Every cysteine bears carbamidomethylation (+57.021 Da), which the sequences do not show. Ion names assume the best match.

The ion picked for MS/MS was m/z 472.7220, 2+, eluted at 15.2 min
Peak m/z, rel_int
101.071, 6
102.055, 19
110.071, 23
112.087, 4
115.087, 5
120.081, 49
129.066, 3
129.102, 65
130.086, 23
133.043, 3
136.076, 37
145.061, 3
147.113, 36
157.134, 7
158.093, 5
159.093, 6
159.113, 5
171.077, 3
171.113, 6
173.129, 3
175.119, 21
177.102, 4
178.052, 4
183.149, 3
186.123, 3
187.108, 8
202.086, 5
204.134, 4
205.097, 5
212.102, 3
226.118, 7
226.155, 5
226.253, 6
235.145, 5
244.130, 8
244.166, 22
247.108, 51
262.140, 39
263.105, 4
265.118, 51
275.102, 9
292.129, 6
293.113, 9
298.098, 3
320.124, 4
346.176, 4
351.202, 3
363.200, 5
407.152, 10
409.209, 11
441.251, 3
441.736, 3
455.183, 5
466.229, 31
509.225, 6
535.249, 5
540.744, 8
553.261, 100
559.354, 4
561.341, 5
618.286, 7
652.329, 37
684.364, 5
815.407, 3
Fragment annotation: y1 +K at 147.113 | y2 +D at 262.140 | y3 +F at 409.209 | y4 +G at 466.229 | y5 +S at 553.261 | y6 +V at 652.329 | b2 +EY at 293.113 | y1-H2O at 129.102 | y1-NH3 at 130.086 | y2-H2O at 244.130 | y5-H2O at 535.249 | b2-H2O at 275.102 | a1 at 102.055 | a2 at 265.118 | int(SG) at 145.061 | int(VS-CO) at 159.113 | int(GF-CO) at 177.102 | int(VS) at 187.108 | int(GF) at 205.097 | int(FD) at 263.105 | int(SGF) at 292.129 | int(GFD) at 320.124 | imm F at 120.081 | imm Y at 136.076
Plausible peptides:
  EYVSGFDK, probability 99%
PTMs: none | Molecular formula: C43H61N9O15 | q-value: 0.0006 | Neutral mass: 943.429 Da | Stretches of unproven order: E1-Y2

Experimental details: Proteins were cut into peptides with trypsin. Instrument used: Orbitrap Exploris 480.